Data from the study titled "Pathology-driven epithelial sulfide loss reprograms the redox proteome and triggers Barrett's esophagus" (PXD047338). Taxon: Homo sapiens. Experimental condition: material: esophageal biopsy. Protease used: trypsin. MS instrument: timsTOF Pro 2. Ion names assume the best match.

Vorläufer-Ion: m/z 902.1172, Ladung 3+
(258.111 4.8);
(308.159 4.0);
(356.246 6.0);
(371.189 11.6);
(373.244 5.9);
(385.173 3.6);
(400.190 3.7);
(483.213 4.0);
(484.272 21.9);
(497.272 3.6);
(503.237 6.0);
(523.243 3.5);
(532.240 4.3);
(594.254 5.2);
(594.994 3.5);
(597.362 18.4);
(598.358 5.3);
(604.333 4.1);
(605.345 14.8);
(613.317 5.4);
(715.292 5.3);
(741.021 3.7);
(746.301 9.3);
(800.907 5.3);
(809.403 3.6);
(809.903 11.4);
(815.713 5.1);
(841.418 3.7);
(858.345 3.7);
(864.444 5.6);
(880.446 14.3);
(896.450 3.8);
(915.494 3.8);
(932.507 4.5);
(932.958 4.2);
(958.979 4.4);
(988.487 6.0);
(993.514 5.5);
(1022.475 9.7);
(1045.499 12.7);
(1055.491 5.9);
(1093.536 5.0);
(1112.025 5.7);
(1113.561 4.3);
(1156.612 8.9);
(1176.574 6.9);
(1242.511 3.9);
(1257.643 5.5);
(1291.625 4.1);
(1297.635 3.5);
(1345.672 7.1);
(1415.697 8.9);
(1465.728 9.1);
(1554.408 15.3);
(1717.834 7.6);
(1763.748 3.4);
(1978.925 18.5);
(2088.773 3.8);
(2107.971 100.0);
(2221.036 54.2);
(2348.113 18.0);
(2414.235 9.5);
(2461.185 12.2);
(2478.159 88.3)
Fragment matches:
- y5, 604.333
- y7, 880.446
- y8, 993.514
- y8²⁺, 497.272
- y9, 1156.612
- y10, 1257.643
- y12, 1415.697
- y14²⁺, 809.403
- y17, 1978.925
- y18, 2107.971
- y19, 2221.036
- y21, 2478.159
- b4, 484.272
- b5, 597.362
- b7, 841.418
- y14-NH3²⁺, 800.907
- y18-H2O²⁺, 1045.499
- y21-NH3, 2461.185
- p-NH3³⁺, 896.450
- int IEQ, 371.189
Candidates, best first:
1) IIEQIEDM(ox)VTTASTYLFEATEKR	almost certain
Error: -0.6 ppm
Explained intensity: 60%
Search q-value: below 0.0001
Measured neutral mass: 2703.330 Da